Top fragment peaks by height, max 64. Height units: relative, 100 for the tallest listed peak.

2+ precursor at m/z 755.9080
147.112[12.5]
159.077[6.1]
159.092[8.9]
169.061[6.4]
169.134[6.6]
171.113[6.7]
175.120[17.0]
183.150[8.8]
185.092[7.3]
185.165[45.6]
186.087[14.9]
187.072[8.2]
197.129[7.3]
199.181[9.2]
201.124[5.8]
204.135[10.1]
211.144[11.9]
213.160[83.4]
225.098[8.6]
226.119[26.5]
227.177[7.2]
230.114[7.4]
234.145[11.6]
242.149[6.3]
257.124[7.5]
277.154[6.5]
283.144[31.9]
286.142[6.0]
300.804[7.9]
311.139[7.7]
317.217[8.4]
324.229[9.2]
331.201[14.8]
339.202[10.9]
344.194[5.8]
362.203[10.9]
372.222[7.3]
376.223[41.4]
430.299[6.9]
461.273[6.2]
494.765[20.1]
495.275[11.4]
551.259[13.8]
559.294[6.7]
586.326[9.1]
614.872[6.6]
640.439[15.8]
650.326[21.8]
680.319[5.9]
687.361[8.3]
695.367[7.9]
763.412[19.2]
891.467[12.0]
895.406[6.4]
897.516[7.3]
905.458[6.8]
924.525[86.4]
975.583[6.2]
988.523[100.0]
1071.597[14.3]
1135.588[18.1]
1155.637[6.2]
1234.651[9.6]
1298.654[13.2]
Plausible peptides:
1. VLYFPQIVSM(ox)AAR 0.99
Formula: C70H111N17O18S | Monoisotopic mass: 1509.8014 Da | Matched intensity: 64% | Backbone bonds with an ion: 8 of 12 | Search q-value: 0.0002 | Neutral mass: 1509.801 Da | Stretches of unproven order: V1-L2, S9-A12
Labelled peaks: y1 (175.12), a2 (185.17), b2 (213.16), PQ internal (226.12), QI internal (242.15), LY internal (277.15), YF-CO internal (283.14), YF internal (311.14), PQI internal (339.20), b3 (376.22), y9++ (494.77), y5 (551.26), y10-H2O++ (559.29), y6-CH4SO (586.33), y6 (650.33), y7 (763.41), y8 (891.47), y9-CH4SO (924.53), y9 (988.52), y10-CH4SO (1071.60), y10 (1135.59), y11-CH4SO (1234.65), y11 (1298.65)

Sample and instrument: Derived from Rattus norvegicus. Sample conditions: strain: Sprague-Dawley; material: liver; treatment: disulfiram; dose: 100 mg/kg body weight; medium: standard diet; time: 12 weeks. Proteolysis was carried out with trypsin. The instrument in this experiment was Q Exactive; ions were fragmented by HCD.